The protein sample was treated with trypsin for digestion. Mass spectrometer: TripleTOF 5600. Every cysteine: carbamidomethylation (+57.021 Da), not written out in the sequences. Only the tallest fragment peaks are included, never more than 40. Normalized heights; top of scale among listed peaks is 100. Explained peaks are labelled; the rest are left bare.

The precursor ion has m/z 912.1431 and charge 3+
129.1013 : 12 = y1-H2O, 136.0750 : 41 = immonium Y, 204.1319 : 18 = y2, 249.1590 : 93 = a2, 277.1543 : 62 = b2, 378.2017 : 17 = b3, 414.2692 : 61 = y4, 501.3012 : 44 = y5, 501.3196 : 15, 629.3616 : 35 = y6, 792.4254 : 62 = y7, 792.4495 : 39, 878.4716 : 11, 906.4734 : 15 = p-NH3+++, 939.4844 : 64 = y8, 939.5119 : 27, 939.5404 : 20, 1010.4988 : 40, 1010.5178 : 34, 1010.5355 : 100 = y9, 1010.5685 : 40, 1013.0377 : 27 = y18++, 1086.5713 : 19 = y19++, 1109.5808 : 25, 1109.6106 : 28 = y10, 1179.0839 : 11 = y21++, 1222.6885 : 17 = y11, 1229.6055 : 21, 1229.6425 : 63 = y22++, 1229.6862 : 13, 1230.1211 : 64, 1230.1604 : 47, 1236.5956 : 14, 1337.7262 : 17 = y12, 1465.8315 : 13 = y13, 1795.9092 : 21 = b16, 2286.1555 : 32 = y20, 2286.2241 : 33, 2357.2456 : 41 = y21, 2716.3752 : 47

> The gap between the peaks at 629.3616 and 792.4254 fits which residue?
The two peaks differ by 163.0638; this matches tyrosine (Y), residue mass 163.0633.

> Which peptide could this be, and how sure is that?
LYTANFTESELKDLVAFYQSPLGK
Probability: 99%

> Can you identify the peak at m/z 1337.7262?
The ion y12 accounts for m/z 1337.7262: the last 12 residues (DLVAFYQSPLGK), charge 1+.

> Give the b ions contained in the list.
b2, b3 and b16.